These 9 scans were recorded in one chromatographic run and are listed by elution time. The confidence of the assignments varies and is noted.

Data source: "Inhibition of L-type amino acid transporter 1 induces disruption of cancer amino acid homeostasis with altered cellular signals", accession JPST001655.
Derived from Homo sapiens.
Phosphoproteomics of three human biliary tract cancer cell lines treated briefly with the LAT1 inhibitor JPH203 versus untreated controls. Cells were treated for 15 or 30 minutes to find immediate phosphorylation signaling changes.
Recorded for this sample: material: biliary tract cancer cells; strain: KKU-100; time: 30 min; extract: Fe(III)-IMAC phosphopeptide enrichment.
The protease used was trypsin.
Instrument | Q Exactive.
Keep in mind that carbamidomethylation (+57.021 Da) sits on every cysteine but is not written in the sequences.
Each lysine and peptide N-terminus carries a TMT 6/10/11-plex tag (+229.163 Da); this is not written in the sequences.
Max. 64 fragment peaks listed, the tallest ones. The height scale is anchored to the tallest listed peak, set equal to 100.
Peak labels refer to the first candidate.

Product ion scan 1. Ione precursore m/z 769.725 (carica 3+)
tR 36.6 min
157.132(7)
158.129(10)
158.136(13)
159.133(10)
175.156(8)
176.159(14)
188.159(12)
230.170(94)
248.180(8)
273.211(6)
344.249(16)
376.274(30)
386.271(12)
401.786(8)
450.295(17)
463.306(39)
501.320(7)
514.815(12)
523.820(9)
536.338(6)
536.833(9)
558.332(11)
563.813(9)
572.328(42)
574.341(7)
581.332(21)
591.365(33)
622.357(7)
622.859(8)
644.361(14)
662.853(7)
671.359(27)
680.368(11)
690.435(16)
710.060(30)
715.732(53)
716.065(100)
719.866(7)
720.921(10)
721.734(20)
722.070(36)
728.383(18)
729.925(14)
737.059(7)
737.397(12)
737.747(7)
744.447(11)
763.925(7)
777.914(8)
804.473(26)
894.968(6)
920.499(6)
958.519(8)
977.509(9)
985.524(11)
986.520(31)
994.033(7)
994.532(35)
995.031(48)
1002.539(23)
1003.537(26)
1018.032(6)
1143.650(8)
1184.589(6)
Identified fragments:
| m/z | ion |
|---|---|
| 376.27 | y1+ |
| 463.31 | y2+ |
| 591.37 | y3+ |
| 690.44 | y4+ |
| 804.47 | y5+ |
| 386.27 | b1+ |
| 574.34 | y3-NH3+ |
| 1002.54 | y7-CH4SO+ |
| 450.30 | b4-H3PO4++ |
| 514.82 | b5-H3PO4++ |
| 1143.65 | b6-H3PO4+ |
| 572.33 | b6-H3PO4++ |
| 737.06 | p-H3PO4+++ |
| 230.17 | tag ion |
| 737.40 | p-H3PO4+++ 13C |
| 1003.54 | y7-CH4SO+ 13C |
Ranked matches:
- RSKS[Phospho]EDM[Oxidation]DNVQSK (likely)
- RS[Phospho]KSEDM[Oxidation]DNVQSK (unlikely)
The peaks do not settle the modification site.

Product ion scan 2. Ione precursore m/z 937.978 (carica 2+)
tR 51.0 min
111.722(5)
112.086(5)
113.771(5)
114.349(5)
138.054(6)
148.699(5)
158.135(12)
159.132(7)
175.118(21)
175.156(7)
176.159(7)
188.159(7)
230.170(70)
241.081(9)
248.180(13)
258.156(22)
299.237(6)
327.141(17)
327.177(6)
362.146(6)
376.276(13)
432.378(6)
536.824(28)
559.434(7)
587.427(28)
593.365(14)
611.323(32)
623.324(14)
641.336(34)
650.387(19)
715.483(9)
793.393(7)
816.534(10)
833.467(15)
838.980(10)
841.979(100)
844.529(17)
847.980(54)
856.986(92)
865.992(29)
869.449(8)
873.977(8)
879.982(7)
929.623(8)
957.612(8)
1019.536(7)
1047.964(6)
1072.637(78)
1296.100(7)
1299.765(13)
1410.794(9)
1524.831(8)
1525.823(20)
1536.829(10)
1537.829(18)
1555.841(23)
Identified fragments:
| m/z | ion |
|---|---|
| 175.12 | y1+ |
| 587.43 | b1+ |
| 715.48 | b2+ |
| 844.53 | b3+ |
| 957.61 | b4+ |
| 1072.64 | b5+ |
| 536.82 | b5++ |
| 593.37 | b6++ |
| 1299.77 | b7+ |
| 650.39 | b7++ |
| 258.16 | y2-CH4SO+ |
| 559.43 | a1+ |
| 816.53 | a3+ |
| 929.62 | a4+ |
| 112.09 | imm(R-NH3) |
| 230.17 | tag ion |
Ranked matches:
- KQELDLNSS[Phospho]M[Oxidation]R (possible)
- KQELDLNS[Phospho]SM[Oxidation]R (unlikely)
The peaks do not settle the modification site.

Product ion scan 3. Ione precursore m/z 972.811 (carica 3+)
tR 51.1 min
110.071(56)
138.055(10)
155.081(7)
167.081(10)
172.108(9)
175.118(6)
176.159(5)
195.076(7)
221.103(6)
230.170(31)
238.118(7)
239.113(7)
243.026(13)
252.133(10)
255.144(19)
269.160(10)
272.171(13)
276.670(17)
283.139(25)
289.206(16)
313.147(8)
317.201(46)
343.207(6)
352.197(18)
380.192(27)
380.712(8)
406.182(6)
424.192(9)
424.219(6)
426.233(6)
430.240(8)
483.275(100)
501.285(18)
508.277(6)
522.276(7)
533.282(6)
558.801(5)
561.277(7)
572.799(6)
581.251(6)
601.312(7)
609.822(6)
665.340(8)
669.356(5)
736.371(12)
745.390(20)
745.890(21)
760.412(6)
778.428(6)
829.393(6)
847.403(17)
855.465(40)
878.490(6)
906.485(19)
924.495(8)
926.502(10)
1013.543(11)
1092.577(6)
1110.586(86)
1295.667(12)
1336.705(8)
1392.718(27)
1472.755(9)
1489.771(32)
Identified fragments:
| m/z | ion |
|---|---|
| 175.12 | y1+ |
| 272.17 | y2+ |
| 343.21 | y3+ |
| 172.11 | y3++ |
| 430.24 | y4+ |
| 855.47 | y8+ |
| 926.50 | y9+ |
| 1013.54 | y10+ |
| 1110.59 | y11+ |
| 1295.67 | y13+ |
| 1392.72 | y14+ |
| 1489.77 | y15+ |
| 745.39 | y15++ |
| 317.20 | b1+ |
| 581.25 | b3+ |
| 255.14 | y2-NH3+ |
| 1092.58 | y11-H2O+ |
| 1472.76 | y15-NH3+ |
| 483.28 | b3-H3PO4+ |
| 778.43 | b6-H3PO4+ |
| 906.49 | b7-H3PO4+ |
| 522.28 | b8-H3PO4++ |
| 572.80 | b9-H3PO4++ |
| 601.31 | b10-H3PO4++ |
| 665.34 | b11-H3PO4++ |
| 289.21 | a1+ |
| 155.08 | PG internal |
| 221.10 | HT-H2O internal |
| 239.11 | HT internal |
| 252.13 | PPG internal |
| 283.14 | GQP internal |
| 313.15 | QPS internal |
| 380.19 | GQPP internal |
| 424.19 | QHTG internal |
| 424.22 | PPTQ internal |
| 426.23 | PSQL internal |
| 561.28 | PPTQH internal |
| 110.07 | imm(H) |
| 230.17 | tag ion |
| 745.89 | y15++ 13C |
Ranked matches:
- SPS[Phospho]PPTQHTGQPPGQPSAPSQLSAPR (possible)
- SPSPPT[Phospho]QHTGQPPGQPSAPSQLSAPR (unlikely)
- SPSPPTQHT[Phospho]GQPPGQPSAPSQLSAPR (unlikely)
The peaks do not settle the modification site.

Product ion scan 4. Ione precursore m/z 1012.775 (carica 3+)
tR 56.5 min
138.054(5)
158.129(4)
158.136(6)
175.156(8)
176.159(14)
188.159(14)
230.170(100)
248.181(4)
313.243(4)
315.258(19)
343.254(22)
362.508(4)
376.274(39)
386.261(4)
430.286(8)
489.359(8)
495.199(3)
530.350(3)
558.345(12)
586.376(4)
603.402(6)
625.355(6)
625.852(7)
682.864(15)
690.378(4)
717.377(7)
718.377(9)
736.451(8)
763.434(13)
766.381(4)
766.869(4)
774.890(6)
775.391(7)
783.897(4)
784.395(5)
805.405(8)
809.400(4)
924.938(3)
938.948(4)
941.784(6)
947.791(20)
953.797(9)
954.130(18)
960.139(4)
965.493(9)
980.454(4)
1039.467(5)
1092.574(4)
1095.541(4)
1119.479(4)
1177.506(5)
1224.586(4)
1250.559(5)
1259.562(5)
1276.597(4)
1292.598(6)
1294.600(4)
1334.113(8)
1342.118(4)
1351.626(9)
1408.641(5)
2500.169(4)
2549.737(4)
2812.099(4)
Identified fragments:
| m/z | ion |
|---|---|
| 376.27 | y1+ |
| 489.36 | y2+ |
| 603.40 | y3+ |
| 763.43 | y4+ |
| 965.49 | y6+ |
| 343.25 | b1+ |
| 430.29 | b2+ |
| 558.35 | b3+ |
| 718.38 | b4+ |
| 805.41 | b5+ |
| 625.36 | b7++ |
| 682.86 | b8++ |
| 586.38 | y3-NH3+ |
| 1292.60 | y9-H3PO4+ |
| 717.38 | b9-H3PO4++ |
| 774.89 | b10-H3PO4++ |
| 315.26 | a1+ |
| 530.35 | a3+ |
| 690.38 | a4+ |
| 230.17 | tag ion |
| 625.85 | b7++ 13C |
| 775.39 | b10-H3PO4++ 13C |
Ranked matches:
- LSQCSSKDS[Phospho]DS[Phospho]EESDCNIK (probable)
- LSQCSSKDS[Phospho]DSEES[Phospho]DCNIK (unlikely)
The peaks do not settle the modification site.

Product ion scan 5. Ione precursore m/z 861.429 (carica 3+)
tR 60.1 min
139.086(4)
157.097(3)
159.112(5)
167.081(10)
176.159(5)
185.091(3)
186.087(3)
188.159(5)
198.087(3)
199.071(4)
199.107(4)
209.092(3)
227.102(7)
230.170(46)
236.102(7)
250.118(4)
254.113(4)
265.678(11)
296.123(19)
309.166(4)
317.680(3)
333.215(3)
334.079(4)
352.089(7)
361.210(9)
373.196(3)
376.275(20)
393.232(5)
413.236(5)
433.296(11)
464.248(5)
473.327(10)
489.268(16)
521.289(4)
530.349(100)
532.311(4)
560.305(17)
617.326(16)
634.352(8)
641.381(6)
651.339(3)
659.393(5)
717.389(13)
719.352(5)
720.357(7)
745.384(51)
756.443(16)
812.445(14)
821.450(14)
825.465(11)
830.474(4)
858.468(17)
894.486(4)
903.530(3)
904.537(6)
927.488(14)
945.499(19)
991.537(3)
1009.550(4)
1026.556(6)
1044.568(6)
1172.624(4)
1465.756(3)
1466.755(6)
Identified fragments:
| m/z | ion |
|---|---|
| 376.28 | y1+ |
| 433.30 | y2+ |
| 530.35 | y3+ |
| 265.68 | y3++ |
| 659.39 | y4+ |
| 756.44 | y5+ |
| 361.21 | b1+ |
| 489.27 | b2+ |
| 560.31 | b3+ |
| 617.33 | b4+ |
| 745.38 | b5+ |
| 858.47 | b6+ |
| 945.50 | b7+ |
| 1044.57 | b8+ |
| 1172.62 | b9+ |
| 641.38 | y4-H2O+ |
| 825.47 | y6-H3PO4+ |
| 413.24 | y6-H3PO4++ |
| 1009.55 | y8-H3PO4+ |
| 927.49 | b7-H2O+ |
| 1026.56 | b8-H2O+ |
| 333.22 | a1+ |
| 532.31 | a3+ |
| 717.39 | a5+ |
| 830.47 | a6+ |
| 157.10 | PS-CO internal |
| 167.08 | PS-H2O internal |
| 185.09 | PS internal |
| 186.09 | GQ internal |
| 199.11 | EP-CO internal |
| 209.09 | EP-H2O internal |
| 227.10 | EP internal |
| 334.08 | PSS[Phospho]-H2O internal |
| 352.09 | PSS[Phospho] internal |
| 230.17 | tag ion |
Ranked matches:
- MQAGQISVQSSEPSS[Phospho]PEPGK (probable)

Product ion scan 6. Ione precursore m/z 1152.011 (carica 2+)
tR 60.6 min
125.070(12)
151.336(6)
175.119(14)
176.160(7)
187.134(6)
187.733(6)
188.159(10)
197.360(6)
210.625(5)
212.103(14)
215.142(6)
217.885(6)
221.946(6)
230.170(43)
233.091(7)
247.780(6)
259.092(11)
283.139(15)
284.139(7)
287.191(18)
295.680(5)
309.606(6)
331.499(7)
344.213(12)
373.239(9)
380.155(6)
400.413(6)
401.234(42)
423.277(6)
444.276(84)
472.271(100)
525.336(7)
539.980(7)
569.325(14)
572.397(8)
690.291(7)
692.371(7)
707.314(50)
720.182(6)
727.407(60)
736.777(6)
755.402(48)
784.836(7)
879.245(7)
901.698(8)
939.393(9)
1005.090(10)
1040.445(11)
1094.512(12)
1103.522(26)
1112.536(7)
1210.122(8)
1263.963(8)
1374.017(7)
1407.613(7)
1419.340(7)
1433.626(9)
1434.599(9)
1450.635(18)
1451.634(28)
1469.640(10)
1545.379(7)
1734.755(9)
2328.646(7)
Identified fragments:
| m/z | ion |
|---|---|
| 175.12 | y1+ |
| 707.31 | y6+ |
| 287.19 | b1+ |
| 344.21 | b2+ |
| 401.23 | b3+ |
| 472.27 | b4+ |
| 569.33 | b5+ |
| 755.40 | b6+ |
| 690.29 | y6-NH3+ |
| 939.39 | y8-H3PO4+ |
| 1040.45 | y9-H3PO4+ |
| 1450.64 | y14-H3PO4+ |
| 373.24 | a3+ |
| 444.28 | a4+ |
| 727.41 | a6+ |
| 212.10 | PGG internal |
| 283.14 | GGAP internal |
| 230.17 | tag ion |
| 1451.63 | y14-H3PO4+ 13C |
Ranked matches:
- GGGAPWPGGAQTYS[Phospho]PSSTCR (probable)

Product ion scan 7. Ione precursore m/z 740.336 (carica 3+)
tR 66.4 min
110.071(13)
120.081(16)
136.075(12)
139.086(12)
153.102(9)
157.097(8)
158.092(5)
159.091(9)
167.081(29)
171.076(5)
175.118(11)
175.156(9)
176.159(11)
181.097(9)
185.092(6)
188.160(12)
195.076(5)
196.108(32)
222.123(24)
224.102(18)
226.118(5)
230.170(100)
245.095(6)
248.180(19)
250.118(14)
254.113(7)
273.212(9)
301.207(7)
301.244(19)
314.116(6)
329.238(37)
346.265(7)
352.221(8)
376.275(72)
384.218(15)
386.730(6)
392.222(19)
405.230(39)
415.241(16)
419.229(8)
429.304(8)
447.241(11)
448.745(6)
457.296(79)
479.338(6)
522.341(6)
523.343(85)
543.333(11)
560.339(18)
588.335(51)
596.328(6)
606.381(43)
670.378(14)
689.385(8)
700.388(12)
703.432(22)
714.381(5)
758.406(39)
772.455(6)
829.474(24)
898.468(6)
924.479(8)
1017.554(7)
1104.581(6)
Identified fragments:
| m/z | ion |
|---|---|
| 376.28 | y1+ |
| 523.34 | y2+ |
| 670.38 | y3+ |
| 384.22 | y4++ |
| 329.24 | b1+ |
| 457.30 | b2+ |
| 588.34 | b3+ |
| 689.39 | b4+ |
| 606.38 | y3-CH4SO+ |
| 703.43 | y4-CH4SO+ |
| 352.22 | y4-CH4SO++ |
| 447.24 | y6-H3PO4++ |
| 758.41 | b5-H3PO4+ |
| 301.24 | a1+ |
| 429.30 | a2+ |
| 560.34 | a3+ |
| 157.10 | PS-CO internal |
| 167.08 | PS-H2O internal |
| 185.09 | PS internal |
| 245.10 | PM[Oxidation] internal |
| 120.08 | imm(F) |
| 230.17 | tag ion |
Ranked matches:
- VQMTS[Phospho]PSSTGS[Phospho]PM[Oxidation]FK (likely)
- VQMTS[Phospho]PSST[Phospho]GSPM[Oxidation]FK (unlikely)
- VQMTS[Phospho]PSS[Phospho]TGSPM[Oxidation]FK (unlikely)
- VQMTS[Phospho]PS[Phospho]STGSPM[Oxidation]FK (unlikely)
The peaks do not settle the modification site.

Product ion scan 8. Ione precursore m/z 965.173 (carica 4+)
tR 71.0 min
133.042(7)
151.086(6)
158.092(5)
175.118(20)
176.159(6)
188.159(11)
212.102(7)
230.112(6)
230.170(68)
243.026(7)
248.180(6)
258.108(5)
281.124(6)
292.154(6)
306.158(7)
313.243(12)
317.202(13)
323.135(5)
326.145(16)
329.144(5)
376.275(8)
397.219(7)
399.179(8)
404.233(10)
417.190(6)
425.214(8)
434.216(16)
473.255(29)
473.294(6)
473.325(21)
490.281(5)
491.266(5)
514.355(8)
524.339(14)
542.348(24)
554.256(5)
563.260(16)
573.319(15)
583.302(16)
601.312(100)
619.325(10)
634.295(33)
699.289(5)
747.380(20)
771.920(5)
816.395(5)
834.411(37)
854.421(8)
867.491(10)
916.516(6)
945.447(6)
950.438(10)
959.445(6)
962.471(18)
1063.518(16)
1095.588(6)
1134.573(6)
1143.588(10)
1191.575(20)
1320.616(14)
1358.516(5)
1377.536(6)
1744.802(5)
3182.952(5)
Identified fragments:
| m/z | ion |
|---|---|
| 175.12 | y1+ |
| 306.16 | y2+ |
| 434.22 | y3+ |
| 563.26 | y4+ |
| 634.30 | y5+ |
| 747.38 | y6+ |
| 834.41 | y7+ |
| 962.47 | y8+ |
| 1063.52 | y9+ |
| 1191.58 | y11+ |
| 1320.62 | y12+ |
| 1143.59 | y20++ |
| 317.20 | b1+ |
| 404.23 | b2+ |
| 491.27 | b3+ |
| 619.33 | b4+ |
| 158.09 | y1-NH3+ |
| 417.19 | y3-NH3+ |
| 816.40 | y7-H2O+ |
| 945.45 | y8-NH3+ |
| 473.26 | b3-H2O+ |
| 601.31 | b4-H2O+ |
| 212.10 | PGG internal |
| 230.11 | TQ internal |
| 258.11 | EQ internal |
| 326.15 | PGGN internal |
| 329.14 | AEQ internal |
| 425.21 | PGGNV internal |
| 524.34 | PSK-H2O internal |
| 542.35 | PSK internal |
| 554.26 | PGGNVE internal |
| 133.04 | imm(C(cam)) |
| 230.17 | tag ion |
Ranked matches:
- SSSQPS[Phospho]S[Phospho]CCSDPSKPGGNVEGATQSLAEQMR (unlikely)
- SSSQPS[Phospho]SCCS[Phospho]DPSKPGGNVEGATQSLAEQMR (unlikely)
- SSSQPSS[Phospho]CCS[Phospho]DPSKPGGNVEGATQSLAEQMR (unlikely)
- SSS[Phospho]QPS[Phospho]SCCSDPSKPGGNVEGATQSLAEQMR (unlikely)
The peaks do not settle the modification site.

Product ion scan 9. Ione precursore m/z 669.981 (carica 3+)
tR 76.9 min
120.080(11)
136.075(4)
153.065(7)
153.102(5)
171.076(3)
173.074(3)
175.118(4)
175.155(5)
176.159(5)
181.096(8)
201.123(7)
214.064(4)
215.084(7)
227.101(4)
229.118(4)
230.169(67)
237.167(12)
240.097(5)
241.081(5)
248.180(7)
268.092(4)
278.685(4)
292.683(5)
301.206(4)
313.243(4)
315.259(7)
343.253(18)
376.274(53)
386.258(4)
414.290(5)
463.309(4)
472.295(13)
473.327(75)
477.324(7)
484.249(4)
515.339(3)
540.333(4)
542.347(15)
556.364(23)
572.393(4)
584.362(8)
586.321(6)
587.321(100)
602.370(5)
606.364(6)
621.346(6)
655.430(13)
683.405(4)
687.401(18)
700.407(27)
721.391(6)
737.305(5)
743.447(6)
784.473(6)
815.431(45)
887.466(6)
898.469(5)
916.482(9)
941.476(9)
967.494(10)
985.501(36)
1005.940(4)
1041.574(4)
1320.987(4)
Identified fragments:
| m/z | ion |
|---|---|
| 376.27 | y1+ |
| 473.33 | y2+ |
| 237.17 | y2++ |
| 343.25 | b1+ |
| 472.30 | b2+ |
| 587.32 | b3+ |
| 700.41 | b4+ |
| 815.43 | b5+ |
| 916.48 | b6+ |
| 556.36 | y3-H3PO4+ |
| 278.69 | y3-H3PO4++ |
| 687.40 | y4-H3PO4+ |
| 898.47 | b6-H2O+ |
| 315.26 | a1+ |
| 201.12 | DL-CO internal |
| 229.12 | DL internal |
| 230.17 | tag ion |
Ranked matches:
- LEDLDTCM[Oxidation]MT[Phospho]PK (confident)